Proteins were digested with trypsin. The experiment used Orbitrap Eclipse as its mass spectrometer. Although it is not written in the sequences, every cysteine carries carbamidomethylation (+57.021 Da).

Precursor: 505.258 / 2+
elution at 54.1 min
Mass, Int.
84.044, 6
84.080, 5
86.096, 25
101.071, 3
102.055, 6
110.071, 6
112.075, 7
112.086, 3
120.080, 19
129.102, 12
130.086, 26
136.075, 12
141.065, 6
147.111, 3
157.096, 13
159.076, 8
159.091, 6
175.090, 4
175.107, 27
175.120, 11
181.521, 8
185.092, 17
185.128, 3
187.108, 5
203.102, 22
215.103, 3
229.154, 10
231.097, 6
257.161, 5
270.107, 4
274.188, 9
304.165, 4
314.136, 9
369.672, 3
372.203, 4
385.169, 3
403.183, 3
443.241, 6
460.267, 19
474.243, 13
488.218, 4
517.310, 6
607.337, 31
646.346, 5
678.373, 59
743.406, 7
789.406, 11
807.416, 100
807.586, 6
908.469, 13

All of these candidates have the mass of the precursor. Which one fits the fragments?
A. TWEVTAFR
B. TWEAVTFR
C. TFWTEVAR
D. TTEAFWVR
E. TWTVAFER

Answer: D, TTEAFWVR. Matching b and y ions: 2 for A, 3 for B, 2 for C, 9 for D and 3 for E.

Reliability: firm
Marked peaks: 84.044 [imm E-H2O], 102.055 [imm E], 112.086 [imm R-NH3], 120.080 [imm F], 159.091 [imm W], 175.107 [a2+], 175.120 [y1+], 185.092 [b2-H2O+], 203.102 [b2+], 231.097 [internal TE], 257.161 [y2-NH3+], 274.188 [y2+], 314.136 [b3-H2O+], 385.169 [b4-H2O+], 403.183 [b4+], 443.241 [y3-NH3+], 460.267 [y3+], 607.337 [y4+], 678.373 [y5+], 789.406 [y6-H2O+], 807.416 [y6+], 908.469 [y7+]